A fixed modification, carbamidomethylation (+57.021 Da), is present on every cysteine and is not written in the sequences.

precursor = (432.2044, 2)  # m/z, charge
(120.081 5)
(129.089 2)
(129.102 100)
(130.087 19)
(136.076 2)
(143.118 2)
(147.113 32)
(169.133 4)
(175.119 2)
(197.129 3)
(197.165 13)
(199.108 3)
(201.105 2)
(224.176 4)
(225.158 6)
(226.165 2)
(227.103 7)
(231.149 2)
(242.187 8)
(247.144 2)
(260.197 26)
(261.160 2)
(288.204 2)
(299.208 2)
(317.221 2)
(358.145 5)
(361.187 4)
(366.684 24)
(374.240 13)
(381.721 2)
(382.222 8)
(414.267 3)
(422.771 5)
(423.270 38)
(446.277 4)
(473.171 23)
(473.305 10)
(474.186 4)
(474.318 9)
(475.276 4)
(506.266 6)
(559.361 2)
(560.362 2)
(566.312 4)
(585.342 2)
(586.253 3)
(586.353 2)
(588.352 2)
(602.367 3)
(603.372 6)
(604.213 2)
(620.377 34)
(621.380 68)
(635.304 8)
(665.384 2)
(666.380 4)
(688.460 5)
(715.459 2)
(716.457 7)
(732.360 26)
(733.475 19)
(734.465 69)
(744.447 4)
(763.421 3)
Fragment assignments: 147.113 = y1 +K, 260.197 = y2 +I, 506.266 = y4 +MN[Deamidated], 635.304 = y5 +E, 732.360 = y6 +P, 366.684 = y6++, 358.145 = b3 +MPE, 604.213 = b5 +MN[Deamidated], 129.102 = y1-H2O, 130.087 = y1-NH3, 242.187 = y2-H2O, 201.105 = a2, 473.171 = int. PEMN[Deamidated], 586.253 = int. PEMN[Deamidated]I
Match: MPEMN[Deamidated]IK
Probability: 75%

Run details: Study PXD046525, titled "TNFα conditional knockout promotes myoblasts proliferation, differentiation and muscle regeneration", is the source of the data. Sample: Mus musculus. Conditions of this sample: material: primary myoblasts; genotype: floxed control (Tnf flox); time: 2 days differentiation; extract: nuclear protein fraction. Digestion was done with trypsin. The measurements used Orbitrap Exploris 480 as the mass spectrometer and HCD for fragmentation.